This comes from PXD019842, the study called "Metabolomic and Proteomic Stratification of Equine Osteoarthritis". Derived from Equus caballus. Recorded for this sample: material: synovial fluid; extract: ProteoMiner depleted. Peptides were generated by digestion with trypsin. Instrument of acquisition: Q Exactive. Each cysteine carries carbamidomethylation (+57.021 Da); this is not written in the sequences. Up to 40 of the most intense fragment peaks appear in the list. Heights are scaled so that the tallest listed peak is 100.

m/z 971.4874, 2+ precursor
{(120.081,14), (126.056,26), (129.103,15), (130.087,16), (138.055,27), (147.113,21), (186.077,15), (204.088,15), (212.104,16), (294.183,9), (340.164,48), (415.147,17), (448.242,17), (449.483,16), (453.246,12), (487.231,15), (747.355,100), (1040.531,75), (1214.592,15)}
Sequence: IPNQFQSSPPVPSDDSVK (probable, 90%)
Theoretical neutral mass: 1940.9480 Da | Cleavages seen: 6 of 17 | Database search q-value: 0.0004 | Measured neutral mass: 1940.960 Da
Matched peaks:
- y1 +K, 147.113
- y4 +DSV, 448.242
- y7 +PSD, 747.355
- y10 +PPV, 1040.531
- y12 +SS, 1214.592
- b4, 453.246
- y1-H2O, 129.103
- y1-NH3, 130.087
- int. PN, 212.104
- int. PPV, 294.183
- int. PNQ, 340.164
- int. PSDD, 415.147
- int. PNQF, 487.231
- F immonium, 120.081